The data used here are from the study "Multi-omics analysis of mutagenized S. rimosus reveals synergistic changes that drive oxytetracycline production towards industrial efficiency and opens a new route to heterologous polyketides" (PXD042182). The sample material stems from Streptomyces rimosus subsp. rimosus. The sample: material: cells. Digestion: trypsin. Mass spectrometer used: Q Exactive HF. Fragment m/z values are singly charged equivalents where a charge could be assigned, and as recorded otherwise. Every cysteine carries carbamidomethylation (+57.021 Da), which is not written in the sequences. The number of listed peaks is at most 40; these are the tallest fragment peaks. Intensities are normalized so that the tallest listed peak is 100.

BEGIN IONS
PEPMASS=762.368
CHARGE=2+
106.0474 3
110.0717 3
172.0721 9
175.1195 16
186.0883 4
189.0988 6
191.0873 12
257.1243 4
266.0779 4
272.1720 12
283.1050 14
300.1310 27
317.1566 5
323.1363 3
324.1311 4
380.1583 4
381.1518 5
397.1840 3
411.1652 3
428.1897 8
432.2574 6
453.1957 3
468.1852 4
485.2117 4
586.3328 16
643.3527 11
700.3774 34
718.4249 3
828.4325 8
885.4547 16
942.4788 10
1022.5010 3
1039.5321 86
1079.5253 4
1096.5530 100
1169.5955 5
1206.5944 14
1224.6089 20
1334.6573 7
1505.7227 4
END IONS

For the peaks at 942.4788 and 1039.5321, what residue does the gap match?
Difference 97.0533, in line with proline (P) (residue mass 97.0528).

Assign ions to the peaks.
y1 175.1195; y4 432.2574; y6 586.3328; y7 643.3527; y8 700.3774; y9 828.4325; y10 885.4547; y11 942.4788; y12 1039.5321; y13 1096.5530; y14 1224.6089; b2 172.0721; b3 300.1310; b4 428.1897; b5 485.2117; y12-NH3 1022.5010; y13-NH3 1079.5253; y14-H2O 1206.5944; y15-H2O 1334.6573; b3-NH3 283.1050; b4-NH3 411.1652; b5-NH3 468.1852; internal GQ 186.0883; internal QQ 257.1243; internal PGGQG 397.1840

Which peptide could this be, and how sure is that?
NGQQGPGGQGGPGGSLR (0.99)

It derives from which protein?
Integral membrane protein (SRIMR7_15435, A0ABY3YZU1), residues 177 to 193.